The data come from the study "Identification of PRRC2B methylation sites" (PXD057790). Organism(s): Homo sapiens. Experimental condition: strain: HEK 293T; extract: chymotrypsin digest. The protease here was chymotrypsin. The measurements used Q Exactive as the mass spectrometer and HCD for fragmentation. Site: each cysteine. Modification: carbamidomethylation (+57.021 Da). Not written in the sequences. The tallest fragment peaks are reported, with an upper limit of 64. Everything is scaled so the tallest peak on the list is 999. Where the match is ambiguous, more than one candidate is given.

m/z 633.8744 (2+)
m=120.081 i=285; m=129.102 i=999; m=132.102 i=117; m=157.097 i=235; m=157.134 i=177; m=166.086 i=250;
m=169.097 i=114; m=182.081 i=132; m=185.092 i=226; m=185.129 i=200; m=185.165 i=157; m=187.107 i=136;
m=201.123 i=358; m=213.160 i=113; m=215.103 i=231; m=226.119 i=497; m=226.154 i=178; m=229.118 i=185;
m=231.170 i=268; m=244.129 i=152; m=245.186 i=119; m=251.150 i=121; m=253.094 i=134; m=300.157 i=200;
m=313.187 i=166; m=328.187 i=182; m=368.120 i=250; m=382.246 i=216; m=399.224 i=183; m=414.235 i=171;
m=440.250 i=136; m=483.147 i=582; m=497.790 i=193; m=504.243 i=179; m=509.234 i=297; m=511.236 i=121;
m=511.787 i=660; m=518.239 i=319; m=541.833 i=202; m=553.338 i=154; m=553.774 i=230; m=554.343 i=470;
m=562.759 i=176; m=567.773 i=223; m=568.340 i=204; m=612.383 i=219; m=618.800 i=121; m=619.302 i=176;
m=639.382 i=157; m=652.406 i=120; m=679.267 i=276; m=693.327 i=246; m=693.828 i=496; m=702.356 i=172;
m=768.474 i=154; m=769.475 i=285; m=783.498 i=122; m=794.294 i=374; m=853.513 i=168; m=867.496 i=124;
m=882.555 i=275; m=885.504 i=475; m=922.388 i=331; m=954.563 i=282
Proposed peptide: SPKTTISVAHLL
Est. probability: 0.99
PTMs: none; Explained intensity: 23%; Backbone bonds with an ion: 7 of 11; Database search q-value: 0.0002; Source protein: Protein FAM98A (FAM98A, Q8NCA5); Location: 258-269; Organism: Homo sapiens; Neutral mass: 1265.734 Da; Residues the ladder does not order: S1-P2, T5-I6, S7-A9
Peak annotations: b10(2+) at 511.787 | b9 at 885.504 | y9 at 954.563 | a2 at 157.097 | b2 at 185.092 | y3 at 382.246 | y10(2+) at 541.833 | b8-17(2+) at 399.224 | b4 at 414.235 | y8 at 853.513 | b3 at 313.187 | y6 at 639.382 | b9-18 at 867.496 | y2 at 245.186 | y1 at 132.102